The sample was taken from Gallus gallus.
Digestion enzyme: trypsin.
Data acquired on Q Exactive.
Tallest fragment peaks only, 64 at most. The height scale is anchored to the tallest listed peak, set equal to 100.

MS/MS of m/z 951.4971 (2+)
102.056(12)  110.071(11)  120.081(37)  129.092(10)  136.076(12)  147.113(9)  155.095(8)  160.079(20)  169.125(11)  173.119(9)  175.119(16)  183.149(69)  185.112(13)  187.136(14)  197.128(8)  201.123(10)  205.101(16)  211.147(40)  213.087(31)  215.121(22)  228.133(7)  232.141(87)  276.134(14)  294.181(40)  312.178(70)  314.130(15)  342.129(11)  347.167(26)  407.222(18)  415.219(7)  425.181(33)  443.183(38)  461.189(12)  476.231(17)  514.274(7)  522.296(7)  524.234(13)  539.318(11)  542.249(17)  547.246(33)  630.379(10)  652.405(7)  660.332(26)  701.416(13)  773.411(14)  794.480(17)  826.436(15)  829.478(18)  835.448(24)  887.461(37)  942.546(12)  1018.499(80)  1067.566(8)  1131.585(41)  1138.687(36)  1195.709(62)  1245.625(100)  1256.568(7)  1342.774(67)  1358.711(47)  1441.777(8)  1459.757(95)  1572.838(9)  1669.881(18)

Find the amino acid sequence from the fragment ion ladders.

Charge 2+ and m/z 951.4971 put the neutral mass of the precursor at 1900.980 Da.

y series | from C-terminus | start H2O + H+ (19.018):
y1 175.119: +156.101 = R
y2 232.141: +57.022 = G
y3 347.167: +115.026 = perhaps D
y5 547.246: +200.079 = a gap that fits A + E (order open)
y6 660.332: +113.086 = L/I
y7 773.411: +113.079 = L/I
y8 887.461: +114.050 = N
y9 1018.499: +131.038 = M
y10 1131.585: +113.086 = L/I
y11 1245.625: +114.040 = N
y12 1358.711: +113.086 = L/I
y13 1459.757: +101.046 = T
y14 1572.838: +113.081 = L/I
y15 1669.881: +97.043 = P
End of the y ladder to MH+: 232.11 = a gap that fits M + T (order open)

That gives (232.11 Da)PLTLNLMNLL(200.079 Da)(115.026 Da)GR; these steps do not settle the rest. Mass does not tell L from I, so L stands for either.

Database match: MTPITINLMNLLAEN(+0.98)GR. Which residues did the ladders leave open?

The gap of 232.11 is MT, calculated 232.088.
The gap of 200.079 is AE, calculated 200.080.
The gap of 115.026 is N(+0.98), calculated 115.027.
The peptide's calculated mass is 1900.975 Da.

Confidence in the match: 0.99
Annotated peaks:
- 102.056: imm(E)
- 175.119: y1
- 205.101: a2
- 228.133: internal IN
- 232.141: y2
- 347.167: y3
- 539.318: internal PITIN
- 547.246: y5
- 652.405: internal PITINL
- 660.332: y6
- 773.411: y7
- 835.448: y15(2+)
- 887.461: y8
- 1018.499: y9
- 1131.585: y10
- 1245.625: y11
- 1358.711: y12
- 1459.757: y13
- 1572.838: y14
- 1669.881: y15